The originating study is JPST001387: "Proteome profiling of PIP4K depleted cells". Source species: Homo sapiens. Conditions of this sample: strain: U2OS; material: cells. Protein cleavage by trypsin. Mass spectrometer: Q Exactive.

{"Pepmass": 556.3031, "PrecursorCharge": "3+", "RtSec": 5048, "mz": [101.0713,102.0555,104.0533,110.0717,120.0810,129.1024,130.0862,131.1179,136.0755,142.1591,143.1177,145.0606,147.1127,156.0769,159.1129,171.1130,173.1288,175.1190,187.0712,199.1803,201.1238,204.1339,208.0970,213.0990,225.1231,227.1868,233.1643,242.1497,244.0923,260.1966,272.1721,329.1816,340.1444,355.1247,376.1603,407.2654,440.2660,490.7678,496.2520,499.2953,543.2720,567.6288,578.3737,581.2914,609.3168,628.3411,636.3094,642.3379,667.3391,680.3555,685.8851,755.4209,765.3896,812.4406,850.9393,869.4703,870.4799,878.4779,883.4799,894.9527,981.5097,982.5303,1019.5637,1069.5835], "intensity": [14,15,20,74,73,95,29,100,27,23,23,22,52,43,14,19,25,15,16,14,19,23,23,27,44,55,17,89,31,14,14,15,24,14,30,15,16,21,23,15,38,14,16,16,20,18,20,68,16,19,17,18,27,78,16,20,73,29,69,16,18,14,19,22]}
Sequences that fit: {"LQGEGLSVAGIVCHVGK": "almost certain"}
PTMs: none; Chemical formula: C72H123N21O22S; Intensity explained: 43%; Bond coverage: 10 of 16; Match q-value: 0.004; Taxon: Homo sapiens; Precursor neutral mass: 1665.887 Da; Order taken from the database: L1-Q2, G3-L6, S7-V8, H14-V15
Peak annotations: imm(Q) = 101.0713 | imm(E) = 102.0555 | imm(H) = 110.0717 | y1-H2O = 129.1024 | y1-NH3 = 130.0862 | y1 = 147.1127 | y2 = 204.1339 | b2-NH3 = 225.1231 | b2 = 242.1497 | int GEG = 244.0923 | int VCH = 340.1444 | y4 = 440.2660 | y5 = 543.2720 | b6-NH3 = 581.2914 | y6 = 642.3379 | b7-H2O = 667.3391 | y7 = 755.4209 | y8 = 812.4406 | y9 = 883.4799 | y11 = 1069.5835